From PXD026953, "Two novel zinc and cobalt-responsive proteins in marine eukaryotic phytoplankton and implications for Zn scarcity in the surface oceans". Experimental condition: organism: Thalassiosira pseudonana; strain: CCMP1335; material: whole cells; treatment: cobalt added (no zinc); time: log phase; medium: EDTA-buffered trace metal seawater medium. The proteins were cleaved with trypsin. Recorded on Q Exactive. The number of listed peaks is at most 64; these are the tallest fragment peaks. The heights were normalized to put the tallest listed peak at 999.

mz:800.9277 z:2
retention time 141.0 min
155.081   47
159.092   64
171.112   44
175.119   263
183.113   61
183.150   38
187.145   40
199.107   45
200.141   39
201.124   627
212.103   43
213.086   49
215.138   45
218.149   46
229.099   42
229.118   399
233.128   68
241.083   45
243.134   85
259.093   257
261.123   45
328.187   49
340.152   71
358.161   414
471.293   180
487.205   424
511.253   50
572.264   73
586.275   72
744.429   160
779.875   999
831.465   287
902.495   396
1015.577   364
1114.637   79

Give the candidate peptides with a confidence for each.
{"DLEEVLASGNELLAK": "99%"}

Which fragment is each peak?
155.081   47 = none
159.092   64 = none
171.112   44 = none
175.119   263 = none
183.113   61 = none
183.150   38 = none
187.145   40 = none
199.107   45 = none
200.141   39 = y2-H2O
201.124   627 = a2
212.103   43 = none
213.086   49 = none
215.138   45 = internal LE-CO
218.149   46 = y2
229.099   42 = none
229.118   399 = b2
233.128   68 = none
241.083   45 = internal EE-H2O
243.134   85 = internal LE
259.093   257 = internal EE
261.123   45 = none
328.187   49 = none
340.152   71 = b3-H2O
358.161   414 = b3
471.293   180 = none
487.205   424 = b4
511.253   50 = none
572.264   73 = none
586.275   72 = b5
744.429   160 = y7
779.875   999 = none
831.465   287 = y8
902.495   396 = y9
1015.577   364 = y10
1114.637   79 = y11

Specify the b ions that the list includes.
b2, b3, b4 and b5.

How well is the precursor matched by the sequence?
By calculation the m/z is 800.9251, which means an error of +3.3 ppm.

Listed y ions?
y2, y7, y8, y9, y10 and y11.

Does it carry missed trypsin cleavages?
There are none.